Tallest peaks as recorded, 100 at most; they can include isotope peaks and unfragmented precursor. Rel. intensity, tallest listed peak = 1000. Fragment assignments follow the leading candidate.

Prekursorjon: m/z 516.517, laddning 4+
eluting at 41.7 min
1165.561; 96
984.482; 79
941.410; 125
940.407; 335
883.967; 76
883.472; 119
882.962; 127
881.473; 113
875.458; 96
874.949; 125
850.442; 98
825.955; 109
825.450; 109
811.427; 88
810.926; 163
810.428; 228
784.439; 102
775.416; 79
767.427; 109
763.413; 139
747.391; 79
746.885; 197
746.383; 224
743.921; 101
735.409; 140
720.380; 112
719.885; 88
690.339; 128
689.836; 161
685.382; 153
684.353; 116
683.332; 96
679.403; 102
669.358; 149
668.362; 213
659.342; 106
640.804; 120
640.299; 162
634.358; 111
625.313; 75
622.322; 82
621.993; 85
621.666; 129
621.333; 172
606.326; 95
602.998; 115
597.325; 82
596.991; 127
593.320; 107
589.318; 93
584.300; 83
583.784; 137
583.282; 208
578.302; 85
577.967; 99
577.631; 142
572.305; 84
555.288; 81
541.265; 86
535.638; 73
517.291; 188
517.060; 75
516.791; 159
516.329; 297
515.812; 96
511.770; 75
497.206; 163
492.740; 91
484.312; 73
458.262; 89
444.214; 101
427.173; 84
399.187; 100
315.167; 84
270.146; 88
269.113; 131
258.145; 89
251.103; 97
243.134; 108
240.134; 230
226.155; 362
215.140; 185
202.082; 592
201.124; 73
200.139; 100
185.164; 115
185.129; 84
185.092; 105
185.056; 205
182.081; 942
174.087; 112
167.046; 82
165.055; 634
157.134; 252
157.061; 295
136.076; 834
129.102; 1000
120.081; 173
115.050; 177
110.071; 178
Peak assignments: 182.08 (y1+ +Y), 497.21 (y4+ +PSM), 625.31 (y5+ +K), 940.41 (y8+ +GEE), 1165.56 (y10+ +PK), 583.28 (y10++), 640.30 (y11++ +N), 689.84 (y12++ +V), 746.38 (y13++ +I), 810.43 (y14++ +K), 874.95 (y15++ +E), 621.33 (y16+++ +L), 659.34 (y17+++ +N), 202.08 (b2+ +SN), 315.17 (b3+ +L), 444.21 (b4+ +E), 572.31 (b5+ +K), 685.38 (b6+ +I), 719.89 (b13++), 185.06 (b2-NH3+), 555.29 (b5-NH3+), 668.36 (b6-NH3+), 767.43 (b7-NH3+), 881.47 (b8-NH3+), 775.42 (b14-NH3++), 174.09 (a2+), 185.09 (int PS), 215.14 (int LE-CO), 226.16 (int PK), 240.13 (int EK-H2O), 243.13 (int LE), 258.15 (int EK), 484.31 (int LEKI), 541.27 (int PKGEE), 669.36 (int PKGEEK), 136.08 (Y immonium), 583.78 (y10++ M+1), 621.67 (y16+++ M+1), 640.80 (y11++ M+1), 690.34 (y12++ M+1), 720.38 (b13++ M+1), 746.89 (y13++ M+1), 747.39 (y13++ M+2), 810.93 (y14++ M+1), 811.43 (y14++ M+2), 875.46 (y15++ M+1), 941.41 (y8+ M+1)
Sequence: SNLEKIVNPKGEEKPSMY
How sure: secure
Modified residues: none | Bonds covered: 12 of 17 | Protein: Proteasome activator complex subunit 2 (PSME2, Q9UL46) | Position in protein: 222-239 | Protein's organism: Homo sapiens | Residues whose order the peaks leave open: P9-K10, G11-E13, P15-M17

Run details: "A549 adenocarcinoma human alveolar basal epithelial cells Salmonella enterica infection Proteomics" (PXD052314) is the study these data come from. The study covers Escherichia coli and Homo sapiens. Recorded for this sample: strain: A549; material: cells. Data were acquired on peptides that had not been treated with a protease. The instrument was Orbitrap Exploris 480, and the fragmentation method was HCD.